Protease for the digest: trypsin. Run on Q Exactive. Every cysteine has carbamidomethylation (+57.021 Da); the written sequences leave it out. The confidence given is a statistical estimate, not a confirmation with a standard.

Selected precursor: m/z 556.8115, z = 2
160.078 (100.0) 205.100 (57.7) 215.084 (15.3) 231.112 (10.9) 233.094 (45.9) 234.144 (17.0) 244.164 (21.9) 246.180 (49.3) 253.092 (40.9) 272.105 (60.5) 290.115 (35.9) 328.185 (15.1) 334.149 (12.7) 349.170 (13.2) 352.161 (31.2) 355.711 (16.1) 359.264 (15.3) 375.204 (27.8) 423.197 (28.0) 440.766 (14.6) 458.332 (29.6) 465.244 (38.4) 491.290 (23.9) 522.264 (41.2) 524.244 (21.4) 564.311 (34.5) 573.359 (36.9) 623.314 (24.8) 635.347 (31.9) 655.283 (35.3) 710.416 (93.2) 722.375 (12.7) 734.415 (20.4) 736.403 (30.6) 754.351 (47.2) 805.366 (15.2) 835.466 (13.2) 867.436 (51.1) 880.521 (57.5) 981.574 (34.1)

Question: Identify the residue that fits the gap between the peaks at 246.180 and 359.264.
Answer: A difference of 113.084 is observed; it matches leucine or isoleucine (L/I), residue mass 113.084.

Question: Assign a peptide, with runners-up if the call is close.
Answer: MTGVHDILVK
Posterior probability: 0.98

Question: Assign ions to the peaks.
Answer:
- 246.180: y2 +VK
- 359.264: y3 +L
- 880.521: y8
- 440.766: y8++
- 981.574: y9 +T
- 491.290: y9++
- 233.094: b2 +MT
- 290.115: b3 +G
- 754.351: b7
- 867.436: b8 +L
- 215.084: b2-H2O
- 272.105: b3-H2O
- 205.100: a2
- 352.161: internal VHD
- 465.244: internal VHDI

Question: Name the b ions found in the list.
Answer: b2, b3, b7 and b8.

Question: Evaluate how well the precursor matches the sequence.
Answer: Theoretical m/z = 556.8103, thus error = +2.2 ppm.

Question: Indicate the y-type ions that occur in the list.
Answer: y2, y3, y8 and y9.